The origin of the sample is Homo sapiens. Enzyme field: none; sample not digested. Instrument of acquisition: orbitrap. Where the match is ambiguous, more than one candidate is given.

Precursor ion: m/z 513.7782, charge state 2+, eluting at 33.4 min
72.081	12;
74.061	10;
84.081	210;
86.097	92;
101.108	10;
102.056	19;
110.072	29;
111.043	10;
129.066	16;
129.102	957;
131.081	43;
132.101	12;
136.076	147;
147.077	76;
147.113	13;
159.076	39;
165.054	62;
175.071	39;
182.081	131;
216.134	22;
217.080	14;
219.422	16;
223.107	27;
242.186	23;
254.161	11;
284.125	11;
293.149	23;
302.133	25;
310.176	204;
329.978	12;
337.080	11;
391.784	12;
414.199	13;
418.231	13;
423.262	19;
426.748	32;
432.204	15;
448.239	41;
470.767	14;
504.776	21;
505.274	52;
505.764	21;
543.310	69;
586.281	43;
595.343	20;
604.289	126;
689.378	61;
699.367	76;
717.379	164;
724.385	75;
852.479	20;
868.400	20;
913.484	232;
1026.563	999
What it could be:
#1 SSKETAIKY (prob. 0.99)
Molecular formula: C45H75N11O16
Calculated monoisotopic mass: 1025.5393 Da
Share of listed intensity explained: 38%
Cleavages seen: 6 of 8
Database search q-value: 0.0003
Neutral mass: 1025.542 Da
Order not shown by the fragments: T5-A6
Ion assignments: 182.08 y1; 310.18 y2; 423.26 y3; 595.34 y5; 724.39 y6; 852.48 y7; 426.75 y7++; 175.07 b2; 432.20 b4; 604.29 b6; 717.38 b7; 293.15 y2-NH3; 418.23 y7-NH3++; 414.20 b4-H2O; 586.28 b6-H2O; 699.37 b7-H2O; 147.08 a2; 689.38 a7; 504.78 precursor-H2O++; 284.13 int(ETA-H2O); 302.13 int(ETA); 74.06 imm. T; 84.08 imm. K-NH3; 86.10 imm. L/I; 101.11 imm. K; 102.06 imm. E; 136.08 imm. Y